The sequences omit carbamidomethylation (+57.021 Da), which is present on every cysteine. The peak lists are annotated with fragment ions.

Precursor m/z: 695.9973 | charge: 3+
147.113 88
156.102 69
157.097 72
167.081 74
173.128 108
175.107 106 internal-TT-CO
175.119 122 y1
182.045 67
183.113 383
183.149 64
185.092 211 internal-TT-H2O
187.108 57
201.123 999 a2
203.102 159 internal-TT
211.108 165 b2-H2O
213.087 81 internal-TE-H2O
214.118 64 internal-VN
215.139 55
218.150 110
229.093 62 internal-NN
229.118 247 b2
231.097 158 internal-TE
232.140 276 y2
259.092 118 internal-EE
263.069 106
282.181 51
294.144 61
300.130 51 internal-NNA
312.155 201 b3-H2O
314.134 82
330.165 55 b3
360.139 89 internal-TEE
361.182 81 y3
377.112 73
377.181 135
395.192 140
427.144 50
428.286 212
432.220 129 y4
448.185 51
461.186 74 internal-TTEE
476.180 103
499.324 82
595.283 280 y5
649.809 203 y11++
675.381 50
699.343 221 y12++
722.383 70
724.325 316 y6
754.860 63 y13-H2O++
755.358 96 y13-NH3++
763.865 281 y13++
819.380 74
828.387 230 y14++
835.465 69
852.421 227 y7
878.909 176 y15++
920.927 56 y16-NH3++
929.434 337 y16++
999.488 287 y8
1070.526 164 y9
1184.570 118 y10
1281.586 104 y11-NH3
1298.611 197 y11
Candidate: EVTTEEVNNAFKEYAEGR
Certainty: secure, 99%
Modifications: none | Formula: C89H136N24O34 | Calculated monoisotopic mass: 2084.9651 Da | Precursor mass error: +2.4 ppm | Bonds covered: 16 of 17 | Precursor neutral mass: 2084.970 Da | Stretches of unproven order: E1-V2

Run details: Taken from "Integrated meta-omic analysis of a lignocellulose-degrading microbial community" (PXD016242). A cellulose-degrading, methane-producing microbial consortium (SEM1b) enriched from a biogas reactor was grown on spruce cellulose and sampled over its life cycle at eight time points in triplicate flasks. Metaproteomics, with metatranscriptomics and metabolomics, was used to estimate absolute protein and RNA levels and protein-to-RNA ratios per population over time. Protease: trypsin. Fragment spectra were generated by HCD and measured on Q Exactive.